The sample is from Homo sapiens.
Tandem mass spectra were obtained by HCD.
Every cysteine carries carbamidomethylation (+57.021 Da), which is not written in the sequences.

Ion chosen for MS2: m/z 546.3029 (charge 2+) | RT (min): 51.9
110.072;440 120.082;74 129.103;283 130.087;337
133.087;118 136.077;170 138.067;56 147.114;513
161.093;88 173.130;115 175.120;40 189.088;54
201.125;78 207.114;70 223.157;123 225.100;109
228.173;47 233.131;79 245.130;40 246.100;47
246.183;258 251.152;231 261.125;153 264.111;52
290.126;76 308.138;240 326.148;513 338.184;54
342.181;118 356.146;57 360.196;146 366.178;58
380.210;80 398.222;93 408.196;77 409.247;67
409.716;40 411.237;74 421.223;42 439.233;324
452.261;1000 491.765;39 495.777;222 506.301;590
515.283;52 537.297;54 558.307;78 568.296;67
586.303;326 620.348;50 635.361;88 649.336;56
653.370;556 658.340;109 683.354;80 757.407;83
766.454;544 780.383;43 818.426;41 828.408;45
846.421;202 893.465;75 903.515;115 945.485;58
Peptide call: TSHLFPYVK (confident, 99%)
Molecular formula: C53H78N12O13; Protein match: Dedicator of cytokinesis protein 10 (DOCK10, Q96BY6); Protein positions: 2005-2013; Residues the ladder does not order: none
Fragment annotation: 110.072 is immonium H, 120.082 is immonium F, 129.103 is y1-H2O, 130.087 is y1-NH3, 136.077 is immonium Y, 147.114 is y1, 161.093 is a2, 189.088 is b2, 223.157 is HL-CO internal, 225.100 is SH internal, 228.173 is y2-H2O, 233.131 is PY-CO internal, 245.130 is FP internal, 246.183 is y2, 251.152 is HL internal, 261.125 is PY internal, 308.138 is b3-H2O, 326.148 is b3, 338.184 is SHL internal, 342.181 is b6(2+), 360.196 is PYV internal, 398.222 is HLF internal, 408.196 is FPY internal, 409.247 is y3, 411.237 is a4, 421.223 is b4-H2O, 439.233 is b4, 452.261 is y7(2+), 495.777 is y8(2+), 506.301 is y4, 537.297 is parent-H2O(2+), 558.307 is a5, 568.296 is b5-H2O, 586.303 is b5, 653.370 is y5, 683.354 is b6, 766.454 is y6, 818.426 is a7, 828.408 is b7-H2O, 846.421 is b7, 903.515 is y7, 945.485 is b8